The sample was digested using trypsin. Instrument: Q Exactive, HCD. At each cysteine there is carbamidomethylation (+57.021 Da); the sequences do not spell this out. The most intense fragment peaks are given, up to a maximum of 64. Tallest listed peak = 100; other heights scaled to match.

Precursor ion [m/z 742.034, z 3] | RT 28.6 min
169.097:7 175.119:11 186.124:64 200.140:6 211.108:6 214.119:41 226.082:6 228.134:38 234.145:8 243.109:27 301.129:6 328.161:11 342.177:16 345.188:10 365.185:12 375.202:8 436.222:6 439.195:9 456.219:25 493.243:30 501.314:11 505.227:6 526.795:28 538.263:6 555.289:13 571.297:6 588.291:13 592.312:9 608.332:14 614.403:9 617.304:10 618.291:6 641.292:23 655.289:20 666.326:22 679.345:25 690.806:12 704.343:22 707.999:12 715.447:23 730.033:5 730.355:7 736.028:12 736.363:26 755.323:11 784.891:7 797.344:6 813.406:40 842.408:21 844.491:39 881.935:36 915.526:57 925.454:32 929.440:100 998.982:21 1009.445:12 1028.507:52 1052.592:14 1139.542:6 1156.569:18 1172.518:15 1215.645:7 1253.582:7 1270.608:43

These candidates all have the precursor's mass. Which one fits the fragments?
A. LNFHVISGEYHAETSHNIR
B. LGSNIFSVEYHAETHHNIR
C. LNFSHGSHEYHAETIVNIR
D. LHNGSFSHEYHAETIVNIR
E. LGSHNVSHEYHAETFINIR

Best fit: C
Matches (b and y ions) = 5 for A, 1 for B, 23 for C, 17 for D and 1 for E.

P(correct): 99%
What each peak is: {"y1": 175.119, "y4": 501.314, "y5": 614.403, "y6": 715.447, "y7": 844.491, "y8": 915.526, "y9": 1052.592, "y9^2": 526.795, "y10": 1215.645, "y10^2": 608.332, "y13^2": 784.891, "y14^2": 813.406, "y15^2": 881.935, "y16^2": 925.454, "y16^3": 617.304, "y17^2": 998.982, "y17^3": 666.326, "y18^3": 704.343, "b2": 228.134, "b3": 375.202, "b9": 1009.445, "b9^2": 505.227, "b10": 1172.518, "b11^2": 655.289, "b12^2": 690.806, "b13^2": 755.323, "b2-17": 211.108, "b14-17^2": 797.344, "a2": 200.140, "precursor-18^3": 736.028, "precursor-17^3": 736.363, "internal YH": 301.129, "internal HAET": 439.195}
Likely co-fragmented peptide: NVNQVSYSVGAMSK, charge 2, m/z 742.37; its peaks: b2 214.119, y2 234.145, b3 328.161, y3 365.185, y4 436.222, b4 456.219, y5 493.243, b5 555.289, y6 592.312, y7 679.345, y8 842.408, y9 929.440, y10 1028.507, y11 1156.569, y12 1270.608